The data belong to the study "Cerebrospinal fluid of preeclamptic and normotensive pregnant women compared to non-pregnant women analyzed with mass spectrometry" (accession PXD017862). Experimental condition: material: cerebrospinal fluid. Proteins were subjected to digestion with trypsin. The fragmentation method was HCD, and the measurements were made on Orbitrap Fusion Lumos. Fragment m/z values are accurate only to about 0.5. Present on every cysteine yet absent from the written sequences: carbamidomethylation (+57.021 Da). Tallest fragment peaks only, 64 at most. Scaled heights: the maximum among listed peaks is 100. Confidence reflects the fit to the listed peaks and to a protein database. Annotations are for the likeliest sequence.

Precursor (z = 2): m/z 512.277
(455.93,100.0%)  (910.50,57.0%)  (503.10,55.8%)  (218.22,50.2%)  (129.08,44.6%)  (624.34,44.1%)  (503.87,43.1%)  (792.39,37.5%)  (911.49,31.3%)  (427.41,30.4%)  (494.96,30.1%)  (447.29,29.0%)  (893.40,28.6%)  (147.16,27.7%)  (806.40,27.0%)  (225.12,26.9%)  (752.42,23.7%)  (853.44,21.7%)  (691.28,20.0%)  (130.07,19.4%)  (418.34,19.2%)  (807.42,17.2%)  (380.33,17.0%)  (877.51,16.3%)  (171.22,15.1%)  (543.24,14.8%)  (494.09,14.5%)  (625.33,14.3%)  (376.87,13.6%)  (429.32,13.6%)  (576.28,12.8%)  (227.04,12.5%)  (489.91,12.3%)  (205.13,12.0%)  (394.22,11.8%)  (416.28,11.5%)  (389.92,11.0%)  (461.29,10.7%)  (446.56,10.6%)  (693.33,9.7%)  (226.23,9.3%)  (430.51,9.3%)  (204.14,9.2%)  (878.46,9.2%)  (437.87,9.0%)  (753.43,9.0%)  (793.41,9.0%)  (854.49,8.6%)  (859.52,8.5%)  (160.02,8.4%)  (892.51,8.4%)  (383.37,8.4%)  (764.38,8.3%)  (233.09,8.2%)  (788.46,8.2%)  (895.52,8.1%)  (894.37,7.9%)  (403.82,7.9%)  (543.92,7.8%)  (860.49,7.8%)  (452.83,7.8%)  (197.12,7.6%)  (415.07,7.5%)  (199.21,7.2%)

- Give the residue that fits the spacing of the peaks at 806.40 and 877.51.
  A difference of 71.11 is observed; it matches alanine (A), residue mass 71.04.

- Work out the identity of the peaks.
  y1-18 129.08, y1 147.16, b2 171.22, y2 218.22, y6^2 376.87, b7^2 403.82, y7^2 427.41, y8^2 455.93, y4 461.29, parent-18^2 503.10, y5 624.34, y5+i 625.33, y6 752.42, y6+i 753.43, b7-18 788.46, b7 806.40, b7+i 807.42, y7 853.44, y7+i 854.49, b8-18 859.52, b8 877.51, b8+i 878.46, y8-18 892.51, y8 910.50, y8+i 911.49

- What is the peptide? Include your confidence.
  #1 IGTKYNEAK (prob. 0.99)

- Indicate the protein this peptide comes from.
  Receptor-type tyrosine-protein phosphatase zeta (PTPRZ1, P23471), residues 470 to 478.

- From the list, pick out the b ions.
  b2, b7 and b8.